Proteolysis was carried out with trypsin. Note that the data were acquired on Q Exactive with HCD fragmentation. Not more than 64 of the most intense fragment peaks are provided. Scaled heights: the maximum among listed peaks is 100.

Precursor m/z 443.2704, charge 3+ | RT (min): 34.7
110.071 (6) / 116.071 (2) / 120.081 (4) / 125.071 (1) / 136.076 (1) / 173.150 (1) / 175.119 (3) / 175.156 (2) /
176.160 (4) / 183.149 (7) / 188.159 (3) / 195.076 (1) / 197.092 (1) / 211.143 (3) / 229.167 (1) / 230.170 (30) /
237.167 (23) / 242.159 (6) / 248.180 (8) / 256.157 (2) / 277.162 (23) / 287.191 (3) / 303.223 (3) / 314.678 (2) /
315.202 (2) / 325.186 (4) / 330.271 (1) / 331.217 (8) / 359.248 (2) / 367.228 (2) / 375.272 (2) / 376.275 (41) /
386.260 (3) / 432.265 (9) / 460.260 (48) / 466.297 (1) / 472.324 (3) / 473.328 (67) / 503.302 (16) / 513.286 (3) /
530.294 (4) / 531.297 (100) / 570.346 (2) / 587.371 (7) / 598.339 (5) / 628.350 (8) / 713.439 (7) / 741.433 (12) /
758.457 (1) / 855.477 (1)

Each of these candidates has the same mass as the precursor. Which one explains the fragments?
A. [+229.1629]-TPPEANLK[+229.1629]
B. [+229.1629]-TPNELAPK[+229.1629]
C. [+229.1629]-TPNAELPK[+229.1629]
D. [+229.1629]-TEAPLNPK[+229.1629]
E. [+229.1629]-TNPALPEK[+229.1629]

(D)
Matched b and y ions by option: 2 for A, 5 for B, 5 for C, 10 for D and 2 for E.

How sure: confident
Peak identities: 376.275 = y1, 473.328 = y2, 237.167 = y2 2+, 587.371 = y3, 331.217 = b1, 460.260 = b2, 531.297 = b3, 628.350 = b4, 741.433 = b5, 855.477 = b6, 359.248 = y1-NH3, 570.346 = y3-NH3, 513.286 = b3-H2O, 303.223 = a1, 432.265 = a2, 503.302 = a3, 713.439 = a5, 183.149 = int(PL-CO), 211.143 = int(PL), 325.186 = int(PLN), 230.170 = tag ion